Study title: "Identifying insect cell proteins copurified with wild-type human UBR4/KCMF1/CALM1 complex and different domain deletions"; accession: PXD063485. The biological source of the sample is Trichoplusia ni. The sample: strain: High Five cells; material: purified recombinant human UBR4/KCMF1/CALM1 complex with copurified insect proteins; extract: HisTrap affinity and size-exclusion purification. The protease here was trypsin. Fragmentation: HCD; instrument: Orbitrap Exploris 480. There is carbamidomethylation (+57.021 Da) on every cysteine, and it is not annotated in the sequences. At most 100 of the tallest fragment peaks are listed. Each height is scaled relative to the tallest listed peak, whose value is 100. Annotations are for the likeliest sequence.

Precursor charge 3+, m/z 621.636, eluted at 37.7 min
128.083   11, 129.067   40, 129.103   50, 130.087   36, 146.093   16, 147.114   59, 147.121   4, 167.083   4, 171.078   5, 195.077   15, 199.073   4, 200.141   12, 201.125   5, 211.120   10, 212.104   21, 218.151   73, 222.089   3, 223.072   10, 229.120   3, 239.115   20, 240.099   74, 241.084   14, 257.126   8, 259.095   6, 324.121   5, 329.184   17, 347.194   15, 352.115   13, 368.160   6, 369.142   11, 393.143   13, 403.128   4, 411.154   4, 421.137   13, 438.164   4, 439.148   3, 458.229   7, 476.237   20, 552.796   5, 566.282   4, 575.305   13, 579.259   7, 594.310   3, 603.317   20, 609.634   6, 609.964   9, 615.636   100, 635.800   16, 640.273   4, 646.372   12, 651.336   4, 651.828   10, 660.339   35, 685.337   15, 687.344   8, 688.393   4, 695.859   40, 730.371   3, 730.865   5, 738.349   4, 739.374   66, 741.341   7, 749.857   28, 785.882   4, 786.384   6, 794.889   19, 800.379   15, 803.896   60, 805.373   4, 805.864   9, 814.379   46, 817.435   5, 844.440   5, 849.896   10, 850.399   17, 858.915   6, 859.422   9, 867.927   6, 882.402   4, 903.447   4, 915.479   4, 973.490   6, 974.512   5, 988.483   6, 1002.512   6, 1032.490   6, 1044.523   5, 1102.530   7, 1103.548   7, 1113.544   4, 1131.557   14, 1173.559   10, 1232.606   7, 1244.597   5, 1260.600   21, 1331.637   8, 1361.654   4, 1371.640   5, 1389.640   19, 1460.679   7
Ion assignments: y1 +K at 147.114, y2 +A at 218.151, y3 +E at 347.194, y4 +E at 476.237, y5 +V at 575.305, y6 +L at 688.393, y7 +E at 817.435, y9++ +MR at 552.796, y10++ +T at 603.317, y11++ +N at 660.339, y12++ +A at 695.859, y13++ +S at 739.374, y14++ +E at 803.896, y15++ +Q at 867.927, b2 +QQ at 257.126, y1-H2O at 129.103, y1-NH3 at 130.087, y2-H2O at 200.141, y2-NH3 at 201.125, y3-H2O at 329.184, y4-H2O at 458.229, y10-H2O++ at 594.310, y11-H2O++ at 651.336, y11-NH3++ at 651.828, y12-NH3++ at 687.344, y13-H2O++ at 730.371, y13-NH3++ at 730.865, y14-H2O++ at 794.889, y15-H2O++ at 858.915, b2-H2O at 239.115, b2-NH3 at 240.099, b3-H2O at 368.160, b3-NH3 at 369.142, b6-H2O at 640.273, b10-H2O++ at 579.259, b11-H2O++ at 635.800, b12-H2O++ at 685.337, b13-H2O++ at 749.857, b14-H2O++ at 814.379, b15-H2O++ at 849.896, prec-H2O+++ at 615.636, internal VE at 229.120, internal EE-H2O at 241.084, internal EE at 259.095, b15-H2O++ isotope at 850.399, y15-H2O++ isotope at 859.422
Call: QQESANTMRELVEEAK
Certainty: 99%
PTMs: none
Elemental formula: C75H127N23O30S
Share of listed intensity explained: 69%
Backbone bonds with an ion: 14 of 15
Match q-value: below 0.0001
Protein: Kinesin-like protein KIF20B isoform X1 (LOC113499871, A0A7E5W7P1)
Protein's organism: Trichoplusia ni
Residues the ladder does not order: M8-R9